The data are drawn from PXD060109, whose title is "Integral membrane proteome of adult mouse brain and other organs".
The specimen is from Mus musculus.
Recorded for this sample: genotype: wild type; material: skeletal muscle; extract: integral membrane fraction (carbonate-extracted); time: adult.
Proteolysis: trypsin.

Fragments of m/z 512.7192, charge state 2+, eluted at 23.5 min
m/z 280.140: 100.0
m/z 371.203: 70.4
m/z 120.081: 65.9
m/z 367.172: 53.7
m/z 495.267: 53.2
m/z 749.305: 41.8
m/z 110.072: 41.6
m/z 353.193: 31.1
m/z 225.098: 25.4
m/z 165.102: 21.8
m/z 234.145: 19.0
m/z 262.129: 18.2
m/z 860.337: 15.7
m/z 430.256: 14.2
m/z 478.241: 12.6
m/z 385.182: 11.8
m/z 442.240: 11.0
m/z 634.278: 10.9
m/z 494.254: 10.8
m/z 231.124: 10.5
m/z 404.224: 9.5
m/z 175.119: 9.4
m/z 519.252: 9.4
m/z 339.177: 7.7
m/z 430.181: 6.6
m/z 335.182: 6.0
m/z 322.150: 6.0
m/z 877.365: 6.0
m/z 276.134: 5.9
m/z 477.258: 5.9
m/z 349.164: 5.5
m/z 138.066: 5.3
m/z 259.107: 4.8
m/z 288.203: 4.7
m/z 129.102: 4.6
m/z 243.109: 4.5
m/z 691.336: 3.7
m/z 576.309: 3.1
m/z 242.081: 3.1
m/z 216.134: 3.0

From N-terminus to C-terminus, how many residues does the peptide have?
Residues: 8.

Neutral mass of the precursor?
1023.424 Da, calculated as (m/z − 1.00728) × 2.

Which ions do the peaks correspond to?
175.12 = y(1) +R; 404.22 = y(3) +QT; 519.25 = y(4) +D; 634.28 = y(5) +D; 749.31 = y(6) +D; 877.37 = y(7) +Q; 276.13 = b(2) +FQ; 860.34 = y(7)-17; 430.18 = y(7)-18^2; 259.11 = b(2)-17; 120.08 = immonium F

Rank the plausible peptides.
FQDDDQTR
Match probability: 99%

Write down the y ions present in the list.
y1, y3, y4, y5, y6 and y7.

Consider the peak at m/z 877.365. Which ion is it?
m/z 877.365 is labelled y(7), which refers to the last 7 residues (QDDDQTR), charge 1+.